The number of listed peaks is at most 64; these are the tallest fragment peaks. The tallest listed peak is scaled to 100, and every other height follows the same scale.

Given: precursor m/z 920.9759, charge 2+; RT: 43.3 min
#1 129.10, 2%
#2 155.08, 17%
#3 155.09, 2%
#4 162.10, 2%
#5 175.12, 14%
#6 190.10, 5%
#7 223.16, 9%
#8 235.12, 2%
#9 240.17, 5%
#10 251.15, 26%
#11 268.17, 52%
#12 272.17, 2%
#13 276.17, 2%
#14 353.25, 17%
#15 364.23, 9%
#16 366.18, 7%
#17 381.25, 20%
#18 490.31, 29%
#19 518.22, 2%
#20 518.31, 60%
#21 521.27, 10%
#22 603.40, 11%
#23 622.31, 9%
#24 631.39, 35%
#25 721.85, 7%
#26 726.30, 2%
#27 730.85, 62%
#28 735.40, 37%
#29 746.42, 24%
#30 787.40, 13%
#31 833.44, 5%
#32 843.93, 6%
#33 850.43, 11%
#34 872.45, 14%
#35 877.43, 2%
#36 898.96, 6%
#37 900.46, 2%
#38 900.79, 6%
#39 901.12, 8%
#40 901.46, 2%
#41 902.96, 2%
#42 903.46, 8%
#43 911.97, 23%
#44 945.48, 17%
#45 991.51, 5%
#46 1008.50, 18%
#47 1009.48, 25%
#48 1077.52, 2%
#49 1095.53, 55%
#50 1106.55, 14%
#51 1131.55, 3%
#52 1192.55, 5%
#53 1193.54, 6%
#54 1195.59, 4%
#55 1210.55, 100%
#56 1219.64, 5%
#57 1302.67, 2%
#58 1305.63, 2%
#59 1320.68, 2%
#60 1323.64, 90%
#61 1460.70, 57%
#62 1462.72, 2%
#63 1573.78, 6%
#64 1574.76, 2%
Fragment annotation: 155.08 (b2) | 175.12 (y1) | 223.16 (internal-LH-CO) | 240.17 (a3) | 251.15 (internal-LH) | 268.17 (b3) | 276.17 (y2) | 353.25 (a4) | 364.23 (internal-LLH) | 366.18 (internal-HLD) | 381.25 (b4) | 490.31 (a5) | 518.31 (b5) | 521.27 (y5) | 603.40 (a6) | 622.31 (y6) | 631.39 (b6) | 721.85 (y14-H2O^2) | 730.85 (y14^2) | 735.40 (y7) | 746.42 (b7) | 787.40 (y15^2) | 843.93 (y16^2) | 850.43 (y8) | 872.45 (y17^2) | 903.46 (y9-H2O) | 911.97 (parent-H2O^2) | 991.51 (b10) | 1008.50 (y10) | 1077.52 (y11-H2O) | 1095.53 (y11) | 1106.55 (b11) | 1210.55 (y12) | 1219.64 (b12) | 1302.67 (b13-H2O) | 1305.63 (y13-H2O) | 1320.68 (b13) | 1323.64 (y13) | 1460.70 (y14) | 1573.78 (y15)
Ranked matches:
1. PGLLHLDSSADLTGSTTR | 99%
Modifications: none; Formula: C77H129N23O29; Theoretical neutral mass: 1839.9327 Da; Backbone bonds with an ion: 14 of 17; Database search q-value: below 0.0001; Organism: Frankia alni; Residues the ladder does not order: S9-A10, G14-T16

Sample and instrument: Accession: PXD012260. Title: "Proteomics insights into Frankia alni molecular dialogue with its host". The sample was prepared from Frankia alni ACN14a. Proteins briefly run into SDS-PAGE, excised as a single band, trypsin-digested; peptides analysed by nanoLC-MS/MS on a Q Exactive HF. Conditions of this sample: strain: ACN14a. Protein digestion was performed with trypsin.